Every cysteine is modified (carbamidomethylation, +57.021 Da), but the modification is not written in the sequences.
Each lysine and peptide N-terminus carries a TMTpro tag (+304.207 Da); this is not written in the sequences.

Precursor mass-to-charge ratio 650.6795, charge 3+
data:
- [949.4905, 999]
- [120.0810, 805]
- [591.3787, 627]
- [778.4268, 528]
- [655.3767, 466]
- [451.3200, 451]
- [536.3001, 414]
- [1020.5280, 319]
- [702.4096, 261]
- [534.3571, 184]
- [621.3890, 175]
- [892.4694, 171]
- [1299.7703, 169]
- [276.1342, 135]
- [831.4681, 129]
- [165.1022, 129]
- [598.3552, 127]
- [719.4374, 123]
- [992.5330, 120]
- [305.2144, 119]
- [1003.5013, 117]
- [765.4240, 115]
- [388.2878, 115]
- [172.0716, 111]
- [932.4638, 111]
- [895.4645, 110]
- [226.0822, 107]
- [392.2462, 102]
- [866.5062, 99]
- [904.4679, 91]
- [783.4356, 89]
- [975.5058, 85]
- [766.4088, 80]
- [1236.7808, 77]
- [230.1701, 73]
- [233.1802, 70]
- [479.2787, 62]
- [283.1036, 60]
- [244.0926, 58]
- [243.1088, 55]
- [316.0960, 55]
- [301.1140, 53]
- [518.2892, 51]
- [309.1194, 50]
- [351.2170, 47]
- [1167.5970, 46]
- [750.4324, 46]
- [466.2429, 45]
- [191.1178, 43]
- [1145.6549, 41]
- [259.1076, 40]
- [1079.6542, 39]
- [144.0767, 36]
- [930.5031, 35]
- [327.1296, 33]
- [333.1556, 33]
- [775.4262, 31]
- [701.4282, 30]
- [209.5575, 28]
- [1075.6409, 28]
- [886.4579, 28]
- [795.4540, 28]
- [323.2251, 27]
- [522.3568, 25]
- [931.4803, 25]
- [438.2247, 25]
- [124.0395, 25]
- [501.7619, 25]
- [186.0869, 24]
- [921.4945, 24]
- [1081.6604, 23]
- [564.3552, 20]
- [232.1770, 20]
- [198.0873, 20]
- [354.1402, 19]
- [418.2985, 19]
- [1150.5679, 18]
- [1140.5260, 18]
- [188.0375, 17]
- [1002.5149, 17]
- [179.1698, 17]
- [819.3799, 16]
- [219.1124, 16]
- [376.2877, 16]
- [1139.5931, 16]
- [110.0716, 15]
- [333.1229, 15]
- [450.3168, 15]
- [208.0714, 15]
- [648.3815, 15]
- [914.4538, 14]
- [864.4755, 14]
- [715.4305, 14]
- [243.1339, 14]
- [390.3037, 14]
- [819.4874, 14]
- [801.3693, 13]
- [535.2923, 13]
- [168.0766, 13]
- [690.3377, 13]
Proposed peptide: SSGIENGAFQGM[Oxidation]K
Reliability: 99%
Modified residues: oxidation on M12
Formula: C71[13C]14H138N18[15N]4O27S
Calculated monoisotopic mass: 1949.0174 Da
Matched intensity: 74%
Bonds covered: 11 of 12
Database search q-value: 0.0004
Species: Python bivittatus
What each peak is: 451.32 y(1), 598.36 y(2), 655.38 y(3), 783.44 y(4), 930.50 y(5), 392.25 b(1), 479.28 b(2), 536.30 b(3), 778.43 b(5), 892.47 b(6), 949.49 b(7), 1020.53 b(8), 1167.60 b(9), 534.36 y(2)-CH4SO, 591.38 y(3)-CH4SO, 719.44 y(4)-CH4SO, 765.42 y(4)-H2O, 766.41 y(4)-NH3, 866.51 y(5)-CH4SO, 518.29 b(3)-H2O, 931.48 b(7)-H2O, 932.46 b(7)-NH3, 1002.51 b(8)-H2O, 1003.50 b(8)-NH3, 1150.57 b(9)-NH3, 750.43 a(5), 864.48 a(6), 921.49 a(7), 992.53 a(8), 144.08 internal NG-CO, 172.07 internal NG, 186.09 internal QG, 191.12 internal AF-CO, 219.11 internal AF, 226.08 internal EN-H2O, 243.11 internal NGA, 243.13 internal IE, 244.09 internal EN, 276.13 internal FQ, 283.10 internal ENG-H2O, 301.11 internal ENG, 333.12 internal QGM[Oxidation], 333.16 internal FQG, 120.08 imm. F, 305.21 cleaved tag

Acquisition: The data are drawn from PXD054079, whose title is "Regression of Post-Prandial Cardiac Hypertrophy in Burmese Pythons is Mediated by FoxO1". The sample comes from Python bivittatus. Sample details: material: heart ventricle tissue; mixed: pooled feeding timepoints (TMT multiplex). For digestion, trypsin was used. MS/MS acquired on Q Exactive HF-X. Processing: isotope clusters collapsed and converted to charge 1; other peaks left as measured.